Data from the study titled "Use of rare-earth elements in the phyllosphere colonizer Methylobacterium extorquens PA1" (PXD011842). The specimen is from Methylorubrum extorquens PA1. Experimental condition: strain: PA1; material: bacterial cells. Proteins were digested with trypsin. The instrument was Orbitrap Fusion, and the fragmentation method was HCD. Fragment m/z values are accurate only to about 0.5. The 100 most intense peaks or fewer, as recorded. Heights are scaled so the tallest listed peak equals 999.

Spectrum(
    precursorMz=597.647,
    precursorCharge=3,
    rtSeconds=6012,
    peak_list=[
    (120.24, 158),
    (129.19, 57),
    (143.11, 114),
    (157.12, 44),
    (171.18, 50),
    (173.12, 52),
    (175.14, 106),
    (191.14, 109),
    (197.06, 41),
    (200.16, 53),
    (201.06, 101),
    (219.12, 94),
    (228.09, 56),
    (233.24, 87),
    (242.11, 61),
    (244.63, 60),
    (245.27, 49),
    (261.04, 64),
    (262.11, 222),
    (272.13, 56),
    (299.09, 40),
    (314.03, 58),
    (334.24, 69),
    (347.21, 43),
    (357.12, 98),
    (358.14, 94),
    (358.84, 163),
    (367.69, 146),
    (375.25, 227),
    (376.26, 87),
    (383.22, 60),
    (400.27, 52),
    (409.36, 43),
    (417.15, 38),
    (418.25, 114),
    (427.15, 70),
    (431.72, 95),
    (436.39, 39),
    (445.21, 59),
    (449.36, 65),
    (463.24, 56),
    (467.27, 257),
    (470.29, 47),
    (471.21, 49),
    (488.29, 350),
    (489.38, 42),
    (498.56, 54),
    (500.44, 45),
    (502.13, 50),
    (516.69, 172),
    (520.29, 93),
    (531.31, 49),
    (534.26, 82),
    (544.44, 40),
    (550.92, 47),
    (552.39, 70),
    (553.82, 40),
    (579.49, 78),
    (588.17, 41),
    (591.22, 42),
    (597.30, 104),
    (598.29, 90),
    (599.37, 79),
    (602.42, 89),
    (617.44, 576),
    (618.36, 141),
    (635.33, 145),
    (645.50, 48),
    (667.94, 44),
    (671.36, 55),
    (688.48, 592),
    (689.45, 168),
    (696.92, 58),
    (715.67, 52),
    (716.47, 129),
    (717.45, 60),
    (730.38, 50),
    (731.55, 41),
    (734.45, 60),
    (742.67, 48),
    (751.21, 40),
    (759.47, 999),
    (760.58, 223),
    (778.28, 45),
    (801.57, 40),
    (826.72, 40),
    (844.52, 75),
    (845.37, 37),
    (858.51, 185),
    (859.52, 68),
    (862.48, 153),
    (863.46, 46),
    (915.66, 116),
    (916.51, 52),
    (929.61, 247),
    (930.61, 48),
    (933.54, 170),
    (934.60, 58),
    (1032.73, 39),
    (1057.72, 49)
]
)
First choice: FADEATVQAVAAEILSR (confidence 99%)
Calculated mass: 1789.9210 Da | Backbone bonds with an ion: 15 of 16 | Organism: Methylorubrum extorquens | Neutral mass: 1789.919 Da | Order not fixed by the main ion series: F1-A2
Fragment assignments: 175.14 y1, 262.11 y2, 375.25 y3, 488.29 y4, 617.44 y5, 688.48 y6, 759.47 y7, 858.51 y8, 929.61 y9, 1057.72 y10, 219.12 b2, 334.24 b3, 463.24 b4, 534.26 b5, 635.33 b6, 734.45 b7, 367.69 b7²⁺, 862.48 b8, 431.72 b8²⁺, 933.54 b9, 467.27 b9²⁺, 516.69 b10²⁺, 157.12 y1-H2O, 201.06 b2-H2O, 445.21 b4-H2O, 191.14 a2, 489.38 y4 iso1, 618.36 y5 iso1, 689.45 y6 iso1, 760.58 y7 iso1, 859.52 y8 iso1, 863.46 b8 iso1, 930.61 y9 iso1, 934.60 b9 iso1